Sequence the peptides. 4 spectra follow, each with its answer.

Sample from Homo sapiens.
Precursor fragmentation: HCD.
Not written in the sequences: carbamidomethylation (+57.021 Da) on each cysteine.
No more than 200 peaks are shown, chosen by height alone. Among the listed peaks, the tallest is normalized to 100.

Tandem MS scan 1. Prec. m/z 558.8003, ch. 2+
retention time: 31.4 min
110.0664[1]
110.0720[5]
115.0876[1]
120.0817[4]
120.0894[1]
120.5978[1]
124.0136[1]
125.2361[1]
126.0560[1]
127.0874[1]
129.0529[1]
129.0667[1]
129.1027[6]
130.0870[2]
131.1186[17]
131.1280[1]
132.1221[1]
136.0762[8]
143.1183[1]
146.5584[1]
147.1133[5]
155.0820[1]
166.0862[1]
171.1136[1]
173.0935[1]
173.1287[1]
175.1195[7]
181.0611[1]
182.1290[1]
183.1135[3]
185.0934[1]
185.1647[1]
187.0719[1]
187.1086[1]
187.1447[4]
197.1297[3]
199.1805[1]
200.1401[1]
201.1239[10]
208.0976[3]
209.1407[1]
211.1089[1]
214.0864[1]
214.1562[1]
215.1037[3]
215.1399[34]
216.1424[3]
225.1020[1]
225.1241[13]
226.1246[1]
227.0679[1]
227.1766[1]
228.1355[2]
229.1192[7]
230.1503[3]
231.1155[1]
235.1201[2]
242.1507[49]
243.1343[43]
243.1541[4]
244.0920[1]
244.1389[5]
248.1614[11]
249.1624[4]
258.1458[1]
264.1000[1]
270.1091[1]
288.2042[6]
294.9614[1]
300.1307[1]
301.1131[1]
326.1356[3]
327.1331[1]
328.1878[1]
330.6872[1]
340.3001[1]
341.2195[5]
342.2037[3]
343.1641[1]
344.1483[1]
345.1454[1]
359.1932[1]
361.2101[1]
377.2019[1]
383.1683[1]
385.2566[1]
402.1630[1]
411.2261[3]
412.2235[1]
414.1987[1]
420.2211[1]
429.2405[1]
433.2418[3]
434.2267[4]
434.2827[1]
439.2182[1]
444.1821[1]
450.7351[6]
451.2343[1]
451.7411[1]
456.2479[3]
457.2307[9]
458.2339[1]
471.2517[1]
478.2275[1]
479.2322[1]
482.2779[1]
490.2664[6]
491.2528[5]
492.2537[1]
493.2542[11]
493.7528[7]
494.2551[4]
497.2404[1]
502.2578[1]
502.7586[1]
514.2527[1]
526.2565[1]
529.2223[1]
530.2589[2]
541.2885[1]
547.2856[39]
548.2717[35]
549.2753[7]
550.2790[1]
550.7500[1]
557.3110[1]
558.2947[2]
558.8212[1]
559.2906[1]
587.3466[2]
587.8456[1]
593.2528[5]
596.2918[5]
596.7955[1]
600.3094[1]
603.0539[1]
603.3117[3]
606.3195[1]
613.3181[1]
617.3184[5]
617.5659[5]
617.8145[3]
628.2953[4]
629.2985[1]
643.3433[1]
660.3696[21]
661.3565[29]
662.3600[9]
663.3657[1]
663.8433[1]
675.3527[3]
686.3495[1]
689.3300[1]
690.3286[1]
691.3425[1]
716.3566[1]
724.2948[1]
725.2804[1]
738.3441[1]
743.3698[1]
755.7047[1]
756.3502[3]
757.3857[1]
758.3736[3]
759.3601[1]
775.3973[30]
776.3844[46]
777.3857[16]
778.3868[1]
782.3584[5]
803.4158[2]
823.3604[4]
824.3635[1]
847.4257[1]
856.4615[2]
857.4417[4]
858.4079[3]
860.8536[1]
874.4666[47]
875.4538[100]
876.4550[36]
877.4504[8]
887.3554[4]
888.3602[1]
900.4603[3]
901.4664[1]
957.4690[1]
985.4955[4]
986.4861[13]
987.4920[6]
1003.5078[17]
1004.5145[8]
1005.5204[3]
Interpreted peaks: y9 = 875.4538 | b2 = 242.1507 | y8 = 776.3844 | y9 M+1 = 876.4550 | y6 = 548.2717 | y7 = 661.3565 | y10 = 1003.5078 | y8 M+1 = 777.3857 | y10-NH3 = 986.4861 | b2-NH3 = 225.1241 | y10-H2O 2+ = 493.2542 | y2 = 248.1614 | int DI-CO = 201.1239 | y7 M+1 = 662.3600 | y9 M+2 = 877.4504 | y10 M+1 = 1004.5145 | y6 M+1 = 549.2753 | y10-H2O 2+ M+1 = 493.7528 | int DI = 229.1192 | y10-NH3 M+1 = 987.4920 | y1-H2O = 129.1027 | b3 = 341.2195 | y5 = 491.2528 | y1 = 147.1133 | y9-H2O = 857.4417 | b2 M+1 = 243.1541 | y4 = 434.2267 | y10-H2O = 985.4955 | y2 M+1 = 249.1624 | y10-H2O 2+ M+2 = 494.2551 | b4 = 456.2479 | y8-H2O = 758.3736 | y10 M+2 = 1005.5204 | int VD = 215.1037 | y2-H2O = 230.1503 | y1-NH3 = 130.0870 | int QV = 228.1355 | y6-H2O = 530.2589 | b4-NH3 = 439.2182 | y7 M+2 = 663.3657 | y8-NH3 = 759.3601 | int QV-CO = 200.1401 | a2 = 214.1562 | int QVD = 343.1641 | y7-H2O = 643.3433 | int VDI = 328.1878 | y6 M+2 = 550.2790 | int IG = 171.1136 | y5 M+1 = 492.2537 | y10 2+ M+1 = 502.7586 | y3-H2O = 359.1932 | y8 M+2 = 778.3868 | int GGQ[+0.9840] = 244.0920 | int VD-CO = 187.1086 | int GGGQ[+0.9840] = 301.1131 | y10 2+ = 502.2578 | int IG-CO = 143.1183 | int GGQ[+0.9840]T = 345.1454 | int GQ[+0.9840] = 187.0719 | y3 = 377.2019
Likeliest peptide: IQVDIGGGQ[+0.9840]TK
Match probability: 98%
Close rivals: none
Molecular formula: C47H81N13O18
Bonds covered: 10 of 10
Taxon: Homo sapiens

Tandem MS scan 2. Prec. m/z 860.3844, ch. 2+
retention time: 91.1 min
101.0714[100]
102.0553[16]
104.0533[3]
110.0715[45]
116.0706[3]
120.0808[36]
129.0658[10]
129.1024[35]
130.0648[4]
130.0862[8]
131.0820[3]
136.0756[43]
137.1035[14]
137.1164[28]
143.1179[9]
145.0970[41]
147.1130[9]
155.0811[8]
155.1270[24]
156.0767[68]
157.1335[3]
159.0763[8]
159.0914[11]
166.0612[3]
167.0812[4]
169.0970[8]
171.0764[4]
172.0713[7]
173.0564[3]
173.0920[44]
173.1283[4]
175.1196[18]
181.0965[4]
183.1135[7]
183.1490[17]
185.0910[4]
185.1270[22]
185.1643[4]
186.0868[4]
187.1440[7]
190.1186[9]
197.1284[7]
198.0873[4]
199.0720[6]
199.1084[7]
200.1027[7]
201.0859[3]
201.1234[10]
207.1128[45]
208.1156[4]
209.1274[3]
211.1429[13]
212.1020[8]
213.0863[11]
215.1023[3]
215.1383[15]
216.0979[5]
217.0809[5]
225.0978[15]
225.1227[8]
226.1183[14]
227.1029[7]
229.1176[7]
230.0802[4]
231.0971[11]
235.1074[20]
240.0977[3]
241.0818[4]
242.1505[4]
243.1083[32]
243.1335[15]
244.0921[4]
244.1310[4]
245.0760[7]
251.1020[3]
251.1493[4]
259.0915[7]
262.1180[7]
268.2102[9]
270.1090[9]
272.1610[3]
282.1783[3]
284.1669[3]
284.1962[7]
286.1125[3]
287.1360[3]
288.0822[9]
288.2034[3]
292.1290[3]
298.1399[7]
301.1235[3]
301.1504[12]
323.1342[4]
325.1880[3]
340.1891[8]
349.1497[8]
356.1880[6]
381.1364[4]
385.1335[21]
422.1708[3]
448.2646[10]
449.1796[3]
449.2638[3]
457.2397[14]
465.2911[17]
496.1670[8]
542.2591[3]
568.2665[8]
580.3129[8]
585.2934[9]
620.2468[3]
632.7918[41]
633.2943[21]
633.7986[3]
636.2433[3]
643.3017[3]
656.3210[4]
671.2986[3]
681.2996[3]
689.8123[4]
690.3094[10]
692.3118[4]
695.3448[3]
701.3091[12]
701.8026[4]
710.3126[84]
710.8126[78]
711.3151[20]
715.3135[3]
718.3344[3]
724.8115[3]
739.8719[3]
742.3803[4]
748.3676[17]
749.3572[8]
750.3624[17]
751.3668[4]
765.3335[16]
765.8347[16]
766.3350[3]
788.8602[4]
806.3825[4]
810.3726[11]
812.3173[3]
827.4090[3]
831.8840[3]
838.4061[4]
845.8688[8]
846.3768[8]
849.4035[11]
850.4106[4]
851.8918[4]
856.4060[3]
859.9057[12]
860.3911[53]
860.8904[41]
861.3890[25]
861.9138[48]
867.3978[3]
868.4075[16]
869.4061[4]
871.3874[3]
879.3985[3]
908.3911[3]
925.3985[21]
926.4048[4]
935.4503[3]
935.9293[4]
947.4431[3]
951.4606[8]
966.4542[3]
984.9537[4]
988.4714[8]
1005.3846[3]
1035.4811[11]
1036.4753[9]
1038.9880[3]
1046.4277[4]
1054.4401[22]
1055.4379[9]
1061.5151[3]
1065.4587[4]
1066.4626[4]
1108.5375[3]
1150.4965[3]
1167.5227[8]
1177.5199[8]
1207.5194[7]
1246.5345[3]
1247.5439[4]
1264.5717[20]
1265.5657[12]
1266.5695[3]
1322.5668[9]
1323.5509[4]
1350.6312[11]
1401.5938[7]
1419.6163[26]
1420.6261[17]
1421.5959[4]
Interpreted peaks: Imm-Q = 101.0714 | y12 2+ = 710.3126 | y12 2+ M+1 = 710.8126 | y1 = 156.0767 | Imm-H = 110.0715 | b2 = 173.0920 | Imm-Y = 136.0756 | a2 = 145.0970 | y2 = 243.1083 | y12 = 1419.6163 | int PN[+0.9840]GD = 385.1335 | y12 2+ M+2 = 711.3151 | y12 M+1 = 1420.6261 | y6 = 748.3676 | y13-H2O 2+ = 765.3335 | y13-H2O 2+ M+1 = 765.8347 | y2-H2O = 225.0978 | y4 = 457.2397 | b3 = 301.1504 | y12-H2O 2+ = 701.3091 | Imm-W = 159.0914 | y8 = 1035.4811 | y7 = 849.4035 | y5 = 585.2934 | y8 M+1 = 1036.4753 | int N[+0.9840]GD = 288.0822 | int PN[+0.9840]G = 270.1090 | y11 = 1322.5668 | b2-H2O = 155.0811 | y5-NH3 = 568.2665 | y10 = 1207.5194 | y12-H2O = 1401.5938 | y3 = 356.1880 | y7 M+1 = 850.4106 | y13-H2O 2+ M+2 = 766.3350
Likeliest peptide: TAQPN[+0.9840]GDWTYQTLSH
Match probability: 99%
Close rivals: none
Molecular formula: C75H106N20O27
Bonds covered: 12 of 14
Taxon: Homo sapiens

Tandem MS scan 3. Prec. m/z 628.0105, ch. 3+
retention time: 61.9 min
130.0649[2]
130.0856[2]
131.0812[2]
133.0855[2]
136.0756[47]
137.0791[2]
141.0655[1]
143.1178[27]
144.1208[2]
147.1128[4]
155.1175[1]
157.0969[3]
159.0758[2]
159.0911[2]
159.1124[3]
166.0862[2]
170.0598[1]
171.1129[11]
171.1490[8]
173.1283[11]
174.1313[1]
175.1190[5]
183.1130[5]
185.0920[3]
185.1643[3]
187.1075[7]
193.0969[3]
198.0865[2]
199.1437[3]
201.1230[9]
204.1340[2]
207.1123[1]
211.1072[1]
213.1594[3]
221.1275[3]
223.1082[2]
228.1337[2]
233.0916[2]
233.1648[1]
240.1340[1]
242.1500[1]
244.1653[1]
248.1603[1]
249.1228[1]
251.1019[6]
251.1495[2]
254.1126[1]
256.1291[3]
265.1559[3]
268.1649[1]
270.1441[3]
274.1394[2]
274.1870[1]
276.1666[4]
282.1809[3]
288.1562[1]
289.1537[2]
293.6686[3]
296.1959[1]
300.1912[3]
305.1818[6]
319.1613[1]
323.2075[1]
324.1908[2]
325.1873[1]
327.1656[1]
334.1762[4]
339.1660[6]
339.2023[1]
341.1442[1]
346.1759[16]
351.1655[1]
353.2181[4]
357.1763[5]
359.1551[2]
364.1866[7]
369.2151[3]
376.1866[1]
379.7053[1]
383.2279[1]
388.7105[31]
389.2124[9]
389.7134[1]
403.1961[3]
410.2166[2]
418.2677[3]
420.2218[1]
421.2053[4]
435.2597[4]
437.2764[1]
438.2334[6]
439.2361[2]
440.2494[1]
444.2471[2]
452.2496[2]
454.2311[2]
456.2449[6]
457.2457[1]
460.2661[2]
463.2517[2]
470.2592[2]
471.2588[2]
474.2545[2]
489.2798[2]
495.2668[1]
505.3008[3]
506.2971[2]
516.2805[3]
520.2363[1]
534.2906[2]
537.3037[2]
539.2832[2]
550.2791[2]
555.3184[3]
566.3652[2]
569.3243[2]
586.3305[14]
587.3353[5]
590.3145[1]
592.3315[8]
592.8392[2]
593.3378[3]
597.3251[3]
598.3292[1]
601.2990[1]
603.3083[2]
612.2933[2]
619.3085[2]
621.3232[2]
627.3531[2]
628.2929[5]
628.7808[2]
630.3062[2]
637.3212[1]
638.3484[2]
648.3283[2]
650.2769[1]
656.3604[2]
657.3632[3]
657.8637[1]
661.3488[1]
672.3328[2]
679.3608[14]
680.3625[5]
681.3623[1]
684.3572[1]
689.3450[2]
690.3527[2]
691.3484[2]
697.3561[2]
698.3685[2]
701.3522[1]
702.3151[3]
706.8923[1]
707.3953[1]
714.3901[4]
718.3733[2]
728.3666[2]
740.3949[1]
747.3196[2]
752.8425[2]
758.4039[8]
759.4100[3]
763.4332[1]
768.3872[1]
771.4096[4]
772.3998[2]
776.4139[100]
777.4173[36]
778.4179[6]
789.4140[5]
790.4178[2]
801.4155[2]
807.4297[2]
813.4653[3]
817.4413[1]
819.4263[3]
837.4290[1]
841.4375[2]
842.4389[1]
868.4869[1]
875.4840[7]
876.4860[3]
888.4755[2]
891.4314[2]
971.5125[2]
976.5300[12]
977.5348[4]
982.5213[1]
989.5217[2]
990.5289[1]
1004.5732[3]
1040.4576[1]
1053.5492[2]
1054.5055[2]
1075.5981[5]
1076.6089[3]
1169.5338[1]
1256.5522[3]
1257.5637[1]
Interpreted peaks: y8 = 776.4139 | Imm-Y = 136.0756 | y8 M+1 = 777.4173 | y8 2+ = 388.7105 | a2 = 143.1178 | int LYS-H2O = 346.1759 | y7 = 679.3608 | y10 = 976.5300 | b2 = 171.1129 | y4-NH3 2+ = 201.1230 | y8 2+ M+1 = 389.2124 | y8-H2O = 758.4039 | y6 = 592.3315 | int VV-CO = 171.1490 | y9 = 875.4840 | int SV = 187.1075 | int LYS = 364.1866 | y8 M+2 = 778.4179 | int YS = 251.1019 | y3 = 305.1818 | b8-H2O = 789.4140 | y11 = 1075.5981 | y7 M+1 = 680.3625 | b3 = 334.1762 | y10 M+1 = 977.5348 | y1 = 147.1128 | b4 = 421.2053 | int SSV-H2O = 256.1291 | b4-H2O = 403.1961 | y5 = 505.3008 | int VV = 199.1437 | int SV-CO = 159.1124 | int PS = 185.0920 | y11 M+1 = 1076.6089 | int PS-CO = 157.0969 | y4 = 418.2677 | y6 M+1 = 593.3378 | y9 M+1 = 876.4860 | int VVT = 300.1912 | y8-H2O M+1 = 759.4100 | b5-H2O = 516.2805 | int VVT-H2O = 282.1809 | int SSV = 274.1394 | Imm-Y M+1 = 137.0791 | int YS-H2O = 233.0916 | a5 = 506.2971 | b8 = 807.4297 | int YS-CO = 223.1082 | int GT-CO = 131.0812 | b5 = 534.2906 | a2 M+1 = 144.1208 | int GT = 159.0758 | b6 = 621.3232 | b9-H2O = 888.4755 | b8-H2O M+1 = 790.4178 | y1-NH3 = 130.0856 | b10-H2O = 989.5217 | b6-H2O = 603.3083 | int PSSS = 359.1551 | y7-H2O = 661.3488 | y8-H2O 2+ = 379.7053 | y8 2+ M+2 = 389.7134 | y7 M+2 = 681.3623 | int GT-H2O = 141.0655 | b10-H2O M+1 = 990.5289 | y2 = 248.1603 | y3-NH3 = 288.1562
Likeliest peptide: GLYSLSSVVTVPSSSLGTK
Match probability: 99%
Close rivals: none
Molecular formula: C83H140N20O29
Bonds covered: 16 of 18
Taxon: Homo sapiens

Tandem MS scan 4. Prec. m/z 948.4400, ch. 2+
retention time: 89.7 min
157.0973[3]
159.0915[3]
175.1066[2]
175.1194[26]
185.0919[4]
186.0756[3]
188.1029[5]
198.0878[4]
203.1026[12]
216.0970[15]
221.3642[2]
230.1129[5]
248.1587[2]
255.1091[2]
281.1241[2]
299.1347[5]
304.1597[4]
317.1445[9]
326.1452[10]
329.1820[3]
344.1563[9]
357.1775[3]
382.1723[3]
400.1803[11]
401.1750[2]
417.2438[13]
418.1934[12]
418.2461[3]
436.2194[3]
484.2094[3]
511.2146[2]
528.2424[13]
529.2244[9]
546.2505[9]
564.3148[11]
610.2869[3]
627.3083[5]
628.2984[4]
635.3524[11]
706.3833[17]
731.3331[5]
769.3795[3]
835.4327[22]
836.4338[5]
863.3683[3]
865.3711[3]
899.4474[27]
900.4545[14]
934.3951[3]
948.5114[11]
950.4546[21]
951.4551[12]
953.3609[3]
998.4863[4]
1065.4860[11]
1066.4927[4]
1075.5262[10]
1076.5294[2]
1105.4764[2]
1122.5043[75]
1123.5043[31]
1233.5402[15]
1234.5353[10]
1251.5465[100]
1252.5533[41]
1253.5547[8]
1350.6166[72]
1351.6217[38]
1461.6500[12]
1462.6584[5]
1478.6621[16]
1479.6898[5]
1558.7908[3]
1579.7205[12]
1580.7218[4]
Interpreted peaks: y11 = 1251.5465 | y10 = 1122.5043 | y12 = 1350.6166 | y11 M+1 = 1252.5533 | y12 M+1 = 1351.6217 | y10 M+1 = 1123.5043 | y1 = 175.1194 | y7 = 835.4327 | y8 = 950.4546 | y6 = 706.3833 | y13 = 1478.6621 | int TN = 216.0970 | y11-H2O = 1233.5402 | b5-H2O = 528.2424 | y3 = 417.2438 | y13-NH3 = 1461.6500 | y14 = 1579.7205 | b4 = 418.1934 | y8 M+1 = 951.4551 | b2 = 203.1026 | y5 = 635.3524 | b4-H2O = 400.1803 | y9 = 1065.4860 | y4 = 564.3148 | int NTQ-H2O = 326.1452 | y11-H2O M+1 = 1234.5353 | b3 = 317.1445 | int NTQ = 344.1563 | b5-NH3 = 529.2244 | b5 = 546.2505 | y11 M+2 = 1253.5547 | int TQ = 230.1129 | b3-H2O = 299.1347 | y13-NH3 2+ = 731.3331 | y7 M+1 = 836.4338 | y13-NH3 M+1 = 1462.6584 | b6-H2O = 627.3083 | int TN-CO = 188.1029 | y9 M+1 = 1066.4927 | b6-NH3 = 628.2984 | y14 M+1 = 1580.7218 | y2 = 304.1597 | b2-H2O = 185.0919 | int TN-H2O = 198.0878 | int QVE = 357.1775 | int TQV = 329.1820 | y3 M+1 = 418.2461 | y10-NH3 = 1105.4764 | a2 = 175.1066
Likeliest peptide: TTNTQVEGDDEAAFLER
Match probability: 90%
Close rivals: none
Molecular formula: C78H122N22O33
Bonds covered: 15 of 16
Taxon: Homo sapiens